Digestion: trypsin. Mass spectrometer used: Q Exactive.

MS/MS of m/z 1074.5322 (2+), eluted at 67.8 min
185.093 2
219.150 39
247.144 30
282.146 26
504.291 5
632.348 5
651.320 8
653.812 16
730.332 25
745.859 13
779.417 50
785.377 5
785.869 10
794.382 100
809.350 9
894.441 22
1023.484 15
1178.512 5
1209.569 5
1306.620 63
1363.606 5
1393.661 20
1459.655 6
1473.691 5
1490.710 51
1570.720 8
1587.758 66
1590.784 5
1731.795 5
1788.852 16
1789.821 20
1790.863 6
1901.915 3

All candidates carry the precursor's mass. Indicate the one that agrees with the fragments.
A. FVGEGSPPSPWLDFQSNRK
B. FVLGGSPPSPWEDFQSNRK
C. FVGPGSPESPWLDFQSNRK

Candidate B: FVLGGSPPSPWEDFQSNRK.

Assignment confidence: confident, 99%
Peaks accounted for:
* 504.291 = y4
* 632.348 = y5
* 779.417 = y6
* 894.441 = y7
* 1023.484 = y8
* 1209.569 = y9
* 1306.620 = y10
* 653.812 = y10^2
* 1393.661 = y11
* 1490.710 = y12
* 745.859 = y12^2
* 1587.758 = y13
* 794.382 = y13^2
* 1788.852 = y16
* 1901.915 = y17
* 247.144 = b2
* 1731.795 = b16
* 1473.691 = y12-NH3
* 1570.720 = y13-NH3
* 785.377 = y13-H2O^2
* 785.869 = y13-NH3^2
* 219.150 = a2
* 185.093 = internal SP
* 282.146 = internal SPP